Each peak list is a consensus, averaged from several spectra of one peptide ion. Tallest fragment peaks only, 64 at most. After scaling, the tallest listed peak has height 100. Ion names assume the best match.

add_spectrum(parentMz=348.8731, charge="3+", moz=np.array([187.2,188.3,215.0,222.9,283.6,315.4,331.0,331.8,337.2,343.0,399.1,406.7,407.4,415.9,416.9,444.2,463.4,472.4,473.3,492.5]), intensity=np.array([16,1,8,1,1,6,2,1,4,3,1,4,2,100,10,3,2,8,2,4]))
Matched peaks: y4 = 444.2, y8(2+) = 415.9, y9(2+) = 472.4, b2 = 215.0, a2 = 187.2, precursor-18(3+) = 343.0
First choice: TLSNGKPVTK, high, 98%
Chemical formula: C45H81N13O15
Matched intensity: 77%
Cleavages seen: 3 of 9
From protein: Malate synthase A (aceB, P08997)
Organism: Escherichia coli
Order taken from the database: S3-K6, P7-K10

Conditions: The sample material stems from Escherichia coli. The method of fragmentation was CID. Fragments were measured at unit resolution, so match them within 0.5 m/z.